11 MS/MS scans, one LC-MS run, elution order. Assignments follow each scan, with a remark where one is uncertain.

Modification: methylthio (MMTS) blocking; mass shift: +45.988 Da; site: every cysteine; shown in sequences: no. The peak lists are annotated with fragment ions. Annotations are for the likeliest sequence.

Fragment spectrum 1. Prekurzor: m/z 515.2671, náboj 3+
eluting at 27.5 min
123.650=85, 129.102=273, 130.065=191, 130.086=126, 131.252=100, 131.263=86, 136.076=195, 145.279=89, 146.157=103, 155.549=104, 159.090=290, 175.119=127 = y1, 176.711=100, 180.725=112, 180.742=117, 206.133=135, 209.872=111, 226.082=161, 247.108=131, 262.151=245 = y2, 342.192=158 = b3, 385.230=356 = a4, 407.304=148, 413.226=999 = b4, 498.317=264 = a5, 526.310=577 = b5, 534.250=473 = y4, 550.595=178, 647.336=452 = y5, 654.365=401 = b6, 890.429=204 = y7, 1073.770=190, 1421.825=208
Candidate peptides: {"RANALQNELE(+14.02)ESR": "tentative, 45%", "RANALQNELEE(+14.02)SR": "tentative, 45%"}
The fragments leave the site open.
Species: Diaphorina citri

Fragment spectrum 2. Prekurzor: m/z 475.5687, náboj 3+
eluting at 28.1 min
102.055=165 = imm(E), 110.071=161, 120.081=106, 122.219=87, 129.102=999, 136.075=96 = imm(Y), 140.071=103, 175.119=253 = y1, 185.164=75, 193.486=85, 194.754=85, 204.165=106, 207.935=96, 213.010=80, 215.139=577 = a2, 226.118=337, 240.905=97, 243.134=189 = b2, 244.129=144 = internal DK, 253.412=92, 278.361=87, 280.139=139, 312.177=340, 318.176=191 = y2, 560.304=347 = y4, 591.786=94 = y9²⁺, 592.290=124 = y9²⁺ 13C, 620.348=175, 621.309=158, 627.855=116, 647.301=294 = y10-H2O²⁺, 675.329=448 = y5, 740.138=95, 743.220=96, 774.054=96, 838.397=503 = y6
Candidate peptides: {"LETDKYDLEE(+14.02)R": "good, 85%", "LETDKYDLE(+14.02)ER": "speculative, 5%"}
The fragments leave the site open.
Monoisotopic mass: 1423.6831 Da
Intensity explained: 47%
Backbone bonds with an ion: 6 of 10
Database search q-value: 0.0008
Residues the ladder does not order: L1-E2, T3-K5, L8-E9

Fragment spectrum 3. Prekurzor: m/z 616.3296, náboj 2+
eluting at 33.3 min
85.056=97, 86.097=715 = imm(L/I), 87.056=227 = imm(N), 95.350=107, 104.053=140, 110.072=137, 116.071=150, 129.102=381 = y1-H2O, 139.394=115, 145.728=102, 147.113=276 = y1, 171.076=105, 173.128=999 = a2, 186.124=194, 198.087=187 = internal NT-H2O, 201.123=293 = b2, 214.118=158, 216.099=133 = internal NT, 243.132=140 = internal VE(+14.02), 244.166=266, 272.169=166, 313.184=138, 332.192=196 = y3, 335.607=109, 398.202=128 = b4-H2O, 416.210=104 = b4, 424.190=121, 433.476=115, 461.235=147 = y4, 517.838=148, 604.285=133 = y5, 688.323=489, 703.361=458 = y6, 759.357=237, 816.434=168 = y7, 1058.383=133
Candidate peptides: {"SLNTIVE(+14.02)EANK": "good, 85%"}
Monoisotopic mass: 1230.6456 Da
Intensity explained: 59%
Backbone bonds with an ion: 7 of 10
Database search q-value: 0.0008
Residues the ladder does not order: S1-L2, N3-T4, A9-N10

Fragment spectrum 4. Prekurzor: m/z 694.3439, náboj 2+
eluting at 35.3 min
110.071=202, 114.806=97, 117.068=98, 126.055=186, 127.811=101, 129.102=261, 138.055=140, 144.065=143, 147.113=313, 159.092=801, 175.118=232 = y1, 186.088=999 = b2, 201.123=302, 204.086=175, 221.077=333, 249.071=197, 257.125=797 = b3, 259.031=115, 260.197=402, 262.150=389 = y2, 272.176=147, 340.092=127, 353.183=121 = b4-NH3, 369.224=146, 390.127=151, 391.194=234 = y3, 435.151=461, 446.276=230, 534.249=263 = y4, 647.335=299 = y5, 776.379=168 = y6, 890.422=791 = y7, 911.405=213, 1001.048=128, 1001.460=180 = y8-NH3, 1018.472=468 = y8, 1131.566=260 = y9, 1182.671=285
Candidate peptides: {"ANALQNELE(+14.02)ESR": "good, 85%"}
Monoisotopic mass: 1386.6739 Da
Intensity explained: 47%
Backbone bonds with an ion: 10 of 11
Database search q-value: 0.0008
Species: Diaphorina citri
Residues the ladder does not order: A1-N2

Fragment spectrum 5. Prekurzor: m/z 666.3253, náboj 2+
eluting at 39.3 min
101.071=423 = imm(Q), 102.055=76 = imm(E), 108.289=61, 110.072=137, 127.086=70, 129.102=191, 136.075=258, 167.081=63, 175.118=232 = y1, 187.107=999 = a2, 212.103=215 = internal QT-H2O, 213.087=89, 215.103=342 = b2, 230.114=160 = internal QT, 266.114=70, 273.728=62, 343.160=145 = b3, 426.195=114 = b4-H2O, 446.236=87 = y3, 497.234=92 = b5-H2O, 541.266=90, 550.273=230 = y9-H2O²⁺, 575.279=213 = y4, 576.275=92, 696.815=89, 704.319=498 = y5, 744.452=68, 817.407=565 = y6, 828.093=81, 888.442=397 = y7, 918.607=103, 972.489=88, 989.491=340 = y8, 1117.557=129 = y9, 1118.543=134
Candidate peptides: {"DVQTALEEE(+14.02)QR": "good, 85%"}
Monoisotopic mass: 1330.6365 Da
Intensity explained: 75%
Backbone bonds with an ion: 8 of 10
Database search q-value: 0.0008
Species: Diaphorina citri
Residues the ladder does not order: D1-V2, E9-Q10

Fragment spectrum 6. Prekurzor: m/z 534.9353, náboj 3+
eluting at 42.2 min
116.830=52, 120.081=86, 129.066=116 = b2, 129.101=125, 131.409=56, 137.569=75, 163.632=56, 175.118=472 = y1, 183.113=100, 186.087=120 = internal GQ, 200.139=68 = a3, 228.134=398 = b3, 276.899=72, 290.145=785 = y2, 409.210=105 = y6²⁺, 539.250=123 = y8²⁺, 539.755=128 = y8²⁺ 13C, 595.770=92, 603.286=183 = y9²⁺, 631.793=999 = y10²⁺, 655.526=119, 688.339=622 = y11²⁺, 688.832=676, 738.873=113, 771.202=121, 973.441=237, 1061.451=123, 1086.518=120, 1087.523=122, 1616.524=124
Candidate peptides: {"AGVLGQMEE(+14.02)LRDDR": "tentative, 45%", "AGVLGQMEELRD(+14.02)DR": "speculative, 15%", "AGVLGQMEELR(+14.02)DDR": "speculative, 15%", "AGVLGQME(+14.02)ELRDDR": "speculative, 10%"}
The fragments leave the site open.
Species: Diaphorina citri

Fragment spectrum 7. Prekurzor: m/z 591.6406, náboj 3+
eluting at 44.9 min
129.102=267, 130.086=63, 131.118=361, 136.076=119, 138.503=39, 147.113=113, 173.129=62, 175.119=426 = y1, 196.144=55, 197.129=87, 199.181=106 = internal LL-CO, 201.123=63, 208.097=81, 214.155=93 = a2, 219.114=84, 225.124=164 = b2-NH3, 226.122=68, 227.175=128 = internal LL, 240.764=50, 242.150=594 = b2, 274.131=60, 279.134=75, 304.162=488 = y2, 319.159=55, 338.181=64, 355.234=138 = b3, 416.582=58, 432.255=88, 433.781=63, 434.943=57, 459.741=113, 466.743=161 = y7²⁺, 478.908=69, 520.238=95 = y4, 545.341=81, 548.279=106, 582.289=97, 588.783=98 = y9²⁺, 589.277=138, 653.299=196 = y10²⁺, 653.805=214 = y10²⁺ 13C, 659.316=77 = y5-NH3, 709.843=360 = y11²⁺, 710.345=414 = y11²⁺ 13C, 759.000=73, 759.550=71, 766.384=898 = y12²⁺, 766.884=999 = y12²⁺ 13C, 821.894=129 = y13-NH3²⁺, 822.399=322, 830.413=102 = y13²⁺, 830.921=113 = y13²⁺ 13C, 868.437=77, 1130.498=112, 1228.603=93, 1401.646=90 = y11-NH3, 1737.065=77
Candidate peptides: {"IQLLEEDLE(+14.02)RSEER": "fair, 65%", "IQLLEEDLER(+14.02)SEER": "speculative, 10%", "IQLLEE(+14.02)DLERSEER": "speculative, 10%"}
The fragments leave the site open.

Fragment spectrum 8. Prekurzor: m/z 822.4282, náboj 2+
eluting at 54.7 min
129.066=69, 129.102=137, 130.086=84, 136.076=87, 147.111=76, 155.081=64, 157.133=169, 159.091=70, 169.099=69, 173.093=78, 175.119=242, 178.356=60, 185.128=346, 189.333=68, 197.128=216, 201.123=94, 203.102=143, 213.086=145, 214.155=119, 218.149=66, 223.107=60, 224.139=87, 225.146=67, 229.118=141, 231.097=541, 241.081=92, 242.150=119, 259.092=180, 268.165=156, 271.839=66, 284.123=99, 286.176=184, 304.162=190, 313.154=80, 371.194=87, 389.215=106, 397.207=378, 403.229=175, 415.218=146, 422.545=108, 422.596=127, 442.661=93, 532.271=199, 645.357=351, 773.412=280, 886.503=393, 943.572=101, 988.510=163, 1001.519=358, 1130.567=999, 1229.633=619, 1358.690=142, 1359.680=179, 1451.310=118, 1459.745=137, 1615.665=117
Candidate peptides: unknown

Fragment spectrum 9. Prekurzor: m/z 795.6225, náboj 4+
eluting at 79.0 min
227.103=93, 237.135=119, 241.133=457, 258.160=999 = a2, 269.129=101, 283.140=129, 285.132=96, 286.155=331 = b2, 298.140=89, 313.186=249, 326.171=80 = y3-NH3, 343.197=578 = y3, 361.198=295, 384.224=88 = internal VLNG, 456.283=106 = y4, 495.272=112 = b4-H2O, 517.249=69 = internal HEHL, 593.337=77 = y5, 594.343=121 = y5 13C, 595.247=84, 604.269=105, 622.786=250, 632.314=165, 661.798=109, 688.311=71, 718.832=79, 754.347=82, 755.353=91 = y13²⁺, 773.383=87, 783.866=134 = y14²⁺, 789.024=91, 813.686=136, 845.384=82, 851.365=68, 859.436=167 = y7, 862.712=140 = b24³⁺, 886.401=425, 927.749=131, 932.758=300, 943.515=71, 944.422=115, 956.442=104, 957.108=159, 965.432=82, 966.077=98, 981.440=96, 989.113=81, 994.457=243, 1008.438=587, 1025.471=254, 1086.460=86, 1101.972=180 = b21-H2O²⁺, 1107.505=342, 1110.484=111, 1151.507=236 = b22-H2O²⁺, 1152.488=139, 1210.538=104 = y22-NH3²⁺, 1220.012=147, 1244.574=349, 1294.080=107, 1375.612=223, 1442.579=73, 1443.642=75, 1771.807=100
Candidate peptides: {"WVLNGDGHVASEFAEGGPCTFVHEHLPIN via the M+1 peak": "good, 85%"}
Monoisotopic mass: 3177.4437 Da
Intensity explained: 32%
Backbone bonds with an ion: 7 of 28
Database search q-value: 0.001
Species: Diaphorina citri
Residues the ladder does not order: W1-V2, L3-E15, G17-V22, H23-E24, P27-N29

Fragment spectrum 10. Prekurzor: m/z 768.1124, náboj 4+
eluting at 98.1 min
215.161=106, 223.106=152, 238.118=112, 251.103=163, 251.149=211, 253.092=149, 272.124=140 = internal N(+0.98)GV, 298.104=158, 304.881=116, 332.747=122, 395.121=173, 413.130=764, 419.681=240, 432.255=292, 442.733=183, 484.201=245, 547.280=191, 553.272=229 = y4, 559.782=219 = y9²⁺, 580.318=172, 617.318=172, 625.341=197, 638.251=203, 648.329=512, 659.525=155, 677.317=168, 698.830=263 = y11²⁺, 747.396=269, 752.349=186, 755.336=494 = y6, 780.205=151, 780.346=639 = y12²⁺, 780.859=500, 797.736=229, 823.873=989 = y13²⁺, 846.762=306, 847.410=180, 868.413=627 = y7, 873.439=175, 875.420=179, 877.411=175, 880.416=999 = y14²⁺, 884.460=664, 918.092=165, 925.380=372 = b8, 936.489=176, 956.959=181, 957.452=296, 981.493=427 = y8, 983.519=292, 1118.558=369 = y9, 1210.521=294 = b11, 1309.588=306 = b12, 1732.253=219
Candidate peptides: {"GFESHFGYLN(+0.98)GVISYYDHILSDQYSR via the M+1 peak": "fair, 75%", "GFESHFGYLNGVISYYDHILSDQYSR via the M+2 peak": "speculative, 15%"}
Deamidation and a 13C precursor both add about 1 Da.
Species: Diaphorina citri

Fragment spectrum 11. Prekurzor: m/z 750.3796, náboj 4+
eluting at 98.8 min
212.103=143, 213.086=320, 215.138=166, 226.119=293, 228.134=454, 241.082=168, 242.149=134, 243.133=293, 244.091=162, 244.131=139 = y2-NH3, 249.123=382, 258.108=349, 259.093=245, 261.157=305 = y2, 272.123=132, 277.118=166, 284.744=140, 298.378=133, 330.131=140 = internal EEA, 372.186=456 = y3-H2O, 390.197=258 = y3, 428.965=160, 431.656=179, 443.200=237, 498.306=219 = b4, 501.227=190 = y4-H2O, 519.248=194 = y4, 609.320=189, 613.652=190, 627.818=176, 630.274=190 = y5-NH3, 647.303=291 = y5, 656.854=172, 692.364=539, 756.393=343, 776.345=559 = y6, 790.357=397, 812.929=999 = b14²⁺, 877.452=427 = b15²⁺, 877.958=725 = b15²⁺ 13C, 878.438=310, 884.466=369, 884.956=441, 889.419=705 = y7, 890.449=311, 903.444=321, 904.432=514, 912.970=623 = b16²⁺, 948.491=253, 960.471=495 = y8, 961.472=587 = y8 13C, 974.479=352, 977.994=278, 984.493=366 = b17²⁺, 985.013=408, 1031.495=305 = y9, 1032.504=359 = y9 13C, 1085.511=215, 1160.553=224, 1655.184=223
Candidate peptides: {"RLEVEKDELQAALEEAE(+14.02)AALEQEENK": "speculative, 25%", "RLEVEKDELQAALEE(+14.02)AEAALEQEENK": "speculative, 10%"}
The fragments leave the site open.

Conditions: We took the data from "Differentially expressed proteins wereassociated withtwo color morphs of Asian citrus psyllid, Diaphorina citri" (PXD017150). Species sampled: Diaphorina citri. Protease for the digest: trypsin. MS instrument: Q Exactive.